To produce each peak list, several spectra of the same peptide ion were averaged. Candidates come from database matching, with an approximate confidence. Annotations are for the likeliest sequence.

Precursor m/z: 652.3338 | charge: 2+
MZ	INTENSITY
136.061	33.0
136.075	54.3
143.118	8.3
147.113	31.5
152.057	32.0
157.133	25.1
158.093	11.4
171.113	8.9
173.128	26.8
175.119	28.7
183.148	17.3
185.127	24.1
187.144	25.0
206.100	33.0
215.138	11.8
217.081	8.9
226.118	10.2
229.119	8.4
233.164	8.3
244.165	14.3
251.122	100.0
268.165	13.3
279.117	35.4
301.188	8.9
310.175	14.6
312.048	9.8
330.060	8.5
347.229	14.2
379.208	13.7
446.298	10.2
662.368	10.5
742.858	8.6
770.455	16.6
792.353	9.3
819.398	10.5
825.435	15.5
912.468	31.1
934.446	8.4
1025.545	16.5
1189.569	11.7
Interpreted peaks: 147.113: y1 +K, 347.229: y3 +SI, 446.298: y4 +V, 662.368: y6 +SE, 825.435: y7 +Y, 912.468: y8 +S, 1025.545: y9 +I, 279.117: b2 +MF, 251.122: a2, 217.081: int SE, 229.119: int EV, 136.075: imm(Y)
Putative peptide: MFISYSEVSIK (0.99)
Chemical formula: C60H94N12O18S

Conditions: Sampled organism(s): Escherichia coli. The fragments were produced by HCD.